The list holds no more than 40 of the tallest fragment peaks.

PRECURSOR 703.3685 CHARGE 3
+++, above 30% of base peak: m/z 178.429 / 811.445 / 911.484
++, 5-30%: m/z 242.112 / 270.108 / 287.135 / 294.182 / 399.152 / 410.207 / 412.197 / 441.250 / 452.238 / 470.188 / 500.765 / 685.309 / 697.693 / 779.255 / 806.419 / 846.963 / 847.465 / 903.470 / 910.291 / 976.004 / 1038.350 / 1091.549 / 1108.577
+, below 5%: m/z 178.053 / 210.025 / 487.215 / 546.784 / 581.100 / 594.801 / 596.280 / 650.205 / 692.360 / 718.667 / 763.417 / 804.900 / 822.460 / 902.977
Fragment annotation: 811.45: y16^2; 911.48: y18^2; 847.47: y17^2 13C; 1091.55: b10-NH3; 500.77: y10^2; 846.96: y17^2; 903.47: y9; 806.42: y8; 399.15: b3-NH3; 270.11: b2-NH3; 697.69: precursor-NH3^3; 470.19: b4-NH3; 976.00: y19^2; 452.24: y9^2; 1108.58: b10; 287.14: b2; 487.22: b4; 596.28: y6; 902.98: y18-NH3^2; 594.80: b11-NH3^2
Peptide: R(cit)EEAPSLRPAPPPISGGGYR (40%); else something else (60%)

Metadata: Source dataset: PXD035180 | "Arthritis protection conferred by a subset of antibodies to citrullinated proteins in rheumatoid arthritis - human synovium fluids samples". This sample is of Homo sapiens origin. Immunoprecipitated proteins in 2 M urea, reduced with DTT, alkylated with iodoacetamide, digested with LysC then trypsin, C18 desalted. Label-free nanoLC 80 min gradient on Orbitrap Fusion Lumos. Recorded for this sample: material: synovial fluid, immunoprecipitated; clinical group: rheumatoid arthritis. Enzyme used for proteolysis: trypsin. Acquisition: HCD on Orbitrap Fusion Lumos.